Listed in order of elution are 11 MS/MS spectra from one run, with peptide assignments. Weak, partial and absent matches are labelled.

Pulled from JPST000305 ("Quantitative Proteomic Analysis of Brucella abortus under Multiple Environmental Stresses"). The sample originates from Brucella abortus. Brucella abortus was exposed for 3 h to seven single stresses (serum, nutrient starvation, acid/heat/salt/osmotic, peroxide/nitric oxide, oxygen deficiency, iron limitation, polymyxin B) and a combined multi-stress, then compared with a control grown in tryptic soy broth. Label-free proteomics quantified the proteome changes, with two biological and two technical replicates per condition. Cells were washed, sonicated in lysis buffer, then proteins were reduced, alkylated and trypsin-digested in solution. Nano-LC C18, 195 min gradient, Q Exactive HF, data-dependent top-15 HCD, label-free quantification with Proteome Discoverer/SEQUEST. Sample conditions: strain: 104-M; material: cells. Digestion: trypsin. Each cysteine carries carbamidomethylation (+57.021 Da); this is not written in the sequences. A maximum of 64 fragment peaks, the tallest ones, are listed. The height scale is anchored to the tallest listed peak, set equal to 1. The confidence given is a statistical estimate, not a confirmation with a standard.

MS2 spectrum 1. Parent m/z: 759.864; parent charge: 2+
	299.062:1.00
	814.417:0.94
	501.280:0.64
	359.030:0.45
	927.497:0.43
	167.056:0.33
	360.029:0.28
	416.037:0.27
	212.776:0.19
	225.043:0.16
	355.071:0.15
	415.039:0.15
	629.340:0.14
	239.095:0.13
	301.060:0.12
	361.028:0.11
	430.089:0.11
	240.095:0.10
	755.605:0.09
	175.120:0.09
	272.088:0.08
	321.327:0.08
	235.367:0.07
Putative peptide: SSDSSQLGQQPASAR (prob. 90%)
Modifications: none | Explained intensity: 38% | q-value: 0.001 | Taxon: Brucella abortus | Measured neutral mass: 1517.713 Da | Order not fixed by the main ion series: S1-Q6, G8-Q9, P11-A14
Peak annotations: y1 175.120 | y5 501.280 | y6 629.340 | y8 814.417 | y9 927.497 | b3-H2O 272.088

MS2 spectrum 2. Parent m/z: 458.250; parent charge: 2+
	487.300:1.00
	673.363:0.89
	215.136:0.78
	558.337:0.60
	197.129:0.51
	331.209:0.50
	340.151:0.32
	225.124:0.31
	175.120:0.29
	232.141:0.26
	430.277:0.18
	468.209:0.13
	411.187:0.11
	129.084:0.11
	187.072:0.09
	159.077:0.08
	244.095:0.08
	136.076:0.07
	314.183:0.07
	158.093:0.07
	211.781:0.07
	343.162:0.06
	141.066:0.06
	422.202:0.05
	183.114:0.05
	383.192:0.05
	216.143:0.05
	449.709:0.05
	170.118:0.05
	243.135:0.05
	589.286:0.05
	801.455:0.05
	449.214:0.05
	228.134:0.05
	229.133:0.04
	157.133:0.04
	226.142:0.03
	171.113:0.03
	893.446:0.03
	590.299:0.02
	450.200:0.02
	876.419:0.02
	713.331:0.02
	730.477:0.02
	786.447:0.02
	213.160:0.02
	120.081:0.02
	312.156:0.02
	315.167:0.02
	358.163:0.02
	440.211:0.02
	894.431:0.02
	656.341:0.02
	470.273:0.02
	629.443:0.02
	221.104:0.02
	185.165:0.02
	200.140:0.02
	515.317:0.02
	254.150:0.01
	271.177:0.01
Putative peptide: ELDAGVVGR (prob. 99%)
Modifications: none | Explained intensity: 77% | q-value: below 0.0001 | Taxon: Brucella abortus | Measured neutral mass: 914.485 Da | Order not fixed by the main ion series: none
Peak annotations: y1 175.120 | y2 232.141 | y3 331.209 | y4 430.277 | y5 487.300 | y6 558.337 | y7 673.363 | y8 786.447 | b2 243.135 | b3 358.163 | y1-NH3 158.093 | y3-NH3 314.183 | y5-NH3 470.273 | y7-NH3 656.341 | b2-H2O 225.124 | b3-H2O 340.151 | b4-H2O 411.187 | b5-H2O 468.209 | a2 215.136 | int. DA-CO 159.077 | int. DA 187.072 | int. AGV 228.134 | int. DAG 244.095 | int. DAGV 343.162

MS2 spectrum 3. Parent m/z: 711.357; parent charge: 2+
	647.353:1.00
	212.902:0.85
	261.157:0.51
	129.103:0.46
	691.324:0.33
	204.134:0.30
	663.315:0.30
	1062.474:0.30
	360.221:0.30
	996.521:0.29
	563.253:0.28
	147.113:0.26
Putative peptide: KQGMACVYISHK (prob. 60%)
Measured neutral mass: 1420.699 Da
Peak annotations: y1 147.113 | y5 647.353 | y1-H2O 129.103

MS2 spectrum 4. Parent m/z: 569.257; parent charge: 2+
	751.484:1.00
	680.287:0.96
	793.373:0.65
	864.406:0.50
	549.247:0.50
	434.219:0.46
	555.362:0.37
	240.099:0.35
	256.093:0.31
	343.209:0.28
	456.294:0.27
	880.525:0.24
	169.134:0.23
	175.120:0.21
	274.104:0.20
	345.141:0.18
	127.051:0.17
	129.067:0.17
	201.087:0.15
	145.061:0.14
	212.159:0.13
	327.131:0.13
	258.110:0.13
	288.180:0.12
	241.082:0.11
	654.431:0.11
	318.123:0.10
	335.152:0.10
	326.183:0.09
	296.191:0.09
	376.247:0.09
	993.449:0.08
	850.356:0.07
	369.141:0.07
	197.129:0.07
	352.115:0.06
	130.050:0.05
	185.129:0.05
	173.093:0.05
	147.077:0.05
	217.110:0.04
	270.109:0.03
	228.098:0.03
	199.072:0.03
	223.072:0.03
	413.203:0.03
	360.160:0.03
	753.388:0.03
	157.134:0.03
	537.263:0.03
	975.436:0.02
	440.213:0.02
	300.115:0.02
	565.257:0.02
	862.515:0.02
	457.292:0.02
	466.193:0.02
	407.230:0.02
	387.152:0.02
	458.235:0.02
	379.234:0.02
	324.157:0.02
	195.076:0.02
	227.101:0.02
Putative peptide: GSEALMDVCR (prob. 99%)
Modifications: only the fixed ones | Explained intensity: 52% | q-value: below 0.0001 | Taxon: Brucella abortus | Measured neutral mass: 1136.499 Da | Order not fixed by the main ion series: G1-S2
Peak annotations: y1 175.120 | y2 335.152 | y3 434.219 | y4 549.247 | y5 680.287 | y6 793.373 | y7 864.406 | y8 993.449 | b2 145.061 | b3 274.104 | b4 345.141 | y2-NH3 318.123 | y8-H2O 975.436 | b2-H2O 127.051 | b3-H2O 256.093 | b4-H2O 327.131 | b5-H2O 440.213 | int. AL-CO 157.134 | int. EA-CO 173.093 | int. AL 185.129 | int. EA 201.087 | int. LMD 360.160
Further peaks fit a co-eluting peptide: EQEPVVLPAR (2+, m/z 569.32): b2 258.110 | y3 343.209 | b3 387.152 | y4 456.294 | y5 555.362 | y6 654.431 | y7 751.484 | y8 880.525

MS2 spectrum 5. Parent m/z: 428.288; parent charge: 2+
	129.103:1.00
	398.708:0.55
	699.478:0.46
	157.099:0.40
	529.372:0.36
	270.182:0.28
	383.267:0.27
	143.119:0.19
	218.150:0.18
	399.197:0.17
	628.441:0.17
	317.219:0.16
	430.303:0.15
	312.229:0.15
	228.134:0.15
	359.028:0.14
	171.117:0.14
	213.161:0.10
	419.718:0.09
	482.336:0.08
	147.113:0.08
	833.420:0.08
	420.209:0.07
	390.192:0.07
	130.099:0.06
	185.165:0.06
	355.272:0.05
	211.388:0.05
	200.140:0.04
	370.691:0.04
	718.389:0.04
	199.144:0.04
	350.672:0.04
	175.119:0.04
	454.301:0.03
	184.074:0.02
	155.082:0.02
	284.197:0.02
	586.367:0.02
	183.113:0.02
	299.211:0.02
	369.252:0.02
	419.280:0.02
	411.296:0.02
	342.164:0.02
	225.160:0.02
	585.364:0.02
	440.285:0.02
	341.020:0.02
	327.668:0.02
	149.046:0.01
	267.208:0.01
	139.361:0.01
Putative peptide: GVAVVLVAK (prob. 99%)
Modifications: none | Explained intensity: 66% | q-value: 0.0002 | Taxon: Brucella abortus | Measured neutral mass: 854.561 Da | Order not fixed by the main ion series: G1-V2
Peak annotations: y1 147.113 | y2 218.150 | y3 317.219 | y4 430.303 | y5 529.372 | y6 628.441 | y7 699.478 | b2 157.099 | b3 228.134 | y3-H2O 299.211 | a2 129.103 | a3 200.140 | parent-H2O²⁺ 419.280 | int. VL-CO 185.165 | int. VV 199.144 | int. VL 213.161 | int. VAV 270.182 | int. LVA 284.197 | int. VVL 312.229 | int. VAVV 369.252 | int. AVVL 383.267 | int. VVLV 411.296

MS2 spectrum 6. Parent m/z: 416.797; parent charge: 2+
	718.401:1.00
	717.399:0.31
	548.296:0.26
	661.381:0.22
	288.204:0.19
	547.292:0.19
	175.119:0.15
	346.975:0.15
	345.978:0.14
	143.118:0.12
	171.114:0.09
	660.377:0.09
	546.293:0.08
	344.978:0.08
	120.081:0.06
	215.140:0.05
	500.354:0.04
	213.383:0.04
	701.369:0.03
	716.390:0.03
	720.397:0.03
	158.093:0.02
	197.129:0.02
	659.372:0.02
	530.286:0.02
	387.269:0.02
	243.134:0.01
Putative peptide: not identified
Measured neutral mass: 831.579 Da

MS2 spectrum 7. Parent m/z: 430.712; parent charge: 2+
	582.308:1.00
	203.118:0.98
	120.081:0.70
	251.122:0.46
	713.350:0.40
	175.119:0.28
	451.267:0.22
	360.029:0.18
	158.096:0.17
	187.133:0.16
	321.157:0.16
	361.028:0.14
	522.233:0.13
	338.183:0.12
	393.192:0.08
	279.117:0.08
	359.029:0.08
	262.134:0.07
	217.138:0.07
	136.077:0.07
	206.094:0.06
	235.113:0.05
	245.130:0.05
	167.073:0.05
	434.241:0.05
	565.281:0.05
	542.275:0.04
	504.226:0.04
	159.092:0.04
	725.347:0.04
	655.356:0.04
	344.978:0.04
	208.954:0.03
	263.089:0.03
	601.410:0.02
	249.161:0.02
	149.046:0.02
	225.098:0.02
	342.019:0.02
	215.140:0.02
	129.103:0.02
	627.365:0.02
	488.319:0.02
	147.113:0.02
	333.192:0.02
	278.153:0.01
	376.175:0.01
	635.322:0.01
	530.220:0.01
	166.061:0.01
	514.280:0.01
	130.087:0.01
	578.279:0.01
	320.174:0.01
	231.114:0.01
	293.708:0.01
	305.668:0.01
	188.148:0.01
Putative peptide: no reliable match
Measured neutral mass: 859.409 Da
A peptide near this m/z would explain some peaks: ISHFGLLEMSR (3+, m/z 430.56): y1 175.119 | b3 338.183 | y3 393.192 | y4 522.233 | b5 542.275 | y5 635.322 | b6 655.356

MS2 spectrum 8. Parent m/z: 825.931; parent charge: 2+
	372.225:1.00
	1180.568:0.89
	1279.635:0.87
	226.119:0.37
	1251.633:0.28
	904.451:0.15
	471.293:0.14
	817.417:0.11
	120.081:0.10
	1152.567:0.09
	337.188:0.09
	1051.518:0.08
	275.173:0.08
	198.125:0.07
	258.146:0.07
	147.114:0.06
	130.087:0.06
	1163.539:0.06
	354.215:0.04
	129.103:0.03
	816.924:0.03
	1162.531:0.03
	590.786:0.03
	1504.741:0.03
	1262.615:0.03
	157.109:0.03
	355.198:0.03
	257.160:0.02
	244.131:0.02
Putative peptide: RPSISFSEFEVPQK (prob. 90%)
Modifications: none | Explained intensity: 97% | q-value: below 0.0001 | Taxon: Brucella abortus | Measured neutral mass: 1649.847 Da | Order not fixed by the main ion series: R1-E8
Peak annotations: y1 147.114 | y2 275.173 | y3 372.225 | y4 471.293 | b8 904.451 | b9 1051.518 | b10 1180.568 | b10²⁺ 590.786 | b11 1279.635 | b13 1504.741 | y1-H2O 129.103 | y1-NH3 130.087 | y2-H2O 257.160 | y2-NH3 258.146 | y3-H2O 354.215 | y3-NH3 355.198 | b10-NH3 1163.539 | b11-NH3 1262.615 | a10 1152.567 | a11 1251.633 | parent-H2O²⁺ 816.924 | parent-NH3²⁺ 817.417 | int. PQ-CO 198.125 | int. PQ 226.119 | Imm-F 120.081

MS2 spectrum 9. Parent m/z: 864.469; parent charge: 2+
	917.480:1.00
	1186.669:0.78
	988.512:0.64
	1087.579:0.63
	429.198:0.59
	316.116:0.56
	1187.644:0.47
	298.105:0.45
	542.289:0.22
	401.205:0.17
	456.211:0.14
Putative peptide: EADLIVVAPATADLMAK (prob. 90%)
Modifications: none | Explained intensity: 92% | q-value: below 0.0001 | Taxon: Brucella abortus | Measured neutral mass: 1726.923 Da | Order not fixed by the main ion series: E1-D3, P9-K17
Peak annotations: y9 917.480 | y10 988.512 | y11 1087.579 | y12 1186.669 | b3 316.116 | b4 429.198 | b5 542.289 | b3-H2O 298.105 | a4 401.205 | int. PATAD 456.211

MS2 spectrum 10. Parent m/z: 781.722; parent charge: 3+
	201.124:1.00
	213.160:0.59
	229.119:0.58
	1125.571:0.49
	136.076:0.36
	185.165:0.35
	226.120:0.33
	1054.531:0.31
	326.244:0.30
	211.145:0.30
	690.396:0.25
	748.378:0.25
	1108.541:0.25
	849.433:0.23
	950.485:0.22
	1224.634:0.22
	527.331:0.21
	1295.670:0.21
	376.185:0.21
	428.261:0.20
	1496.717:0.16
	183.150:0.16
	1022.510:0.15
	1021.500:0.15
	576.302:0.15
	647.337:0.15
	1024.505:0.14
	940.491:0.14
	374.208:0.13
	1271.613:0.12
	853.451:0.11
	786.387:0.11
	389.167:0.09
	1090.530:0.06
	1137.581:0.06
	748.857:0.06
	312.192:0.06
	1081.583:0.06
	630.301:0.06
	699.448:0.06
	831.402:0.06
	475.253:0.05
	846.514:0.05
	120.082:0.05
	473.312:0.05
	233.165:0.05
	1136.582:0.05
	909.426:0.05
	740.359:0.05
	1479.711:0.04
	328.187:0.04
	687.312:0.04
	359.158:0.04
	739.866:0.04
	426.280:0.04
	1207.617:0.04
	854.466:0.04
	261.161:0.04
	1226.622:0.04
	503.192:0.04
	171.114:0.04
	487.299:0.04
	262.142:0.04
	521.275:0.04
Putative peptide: no confident match
Measured neutral mass: 2342.144 Da
A peptide near this m/z would explain some peaks: IVIFPLYPQYSATTTATVNDK (3+, m/z 781.42): b2 213.160 | y2 262.142 | b3 326.244 | y3 376.185 | b4 473.312 | y4 475.253 | y5 576.302 | y6 647.337 | b7 846.514 | y8 849.433 | y9 950.485 | y11 1108.541 | y12 1271.613 | y14 1496.717

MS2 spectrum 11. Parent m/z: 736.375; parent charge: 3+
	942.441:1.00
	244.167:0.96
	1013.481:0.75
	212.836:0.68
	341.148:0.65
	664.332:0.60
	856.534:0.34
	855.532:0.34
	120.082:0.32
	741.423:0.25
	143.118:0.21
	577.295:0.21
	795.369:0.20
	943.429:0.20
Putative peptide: AVITDAGLPGADLAFMSGFEPK (prob. 90%)
Modifications: none | Explained intensity: 77% | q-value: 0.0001 | Taxon: Brucella abortus | Measured neutral mass: 2206.103 Da | Order not fixed by the main ion series: A1-L8, P9-L13, G18-E20, P21-K22
Peak annotations: y2 244.167 | y5 577.295 | y6 664.332 | y7 795.369 | y8 942.441 | y9 1013.481 | b8 741.423 | a2 143.118 | int. PGAD 341.148 | Imm-F 120.082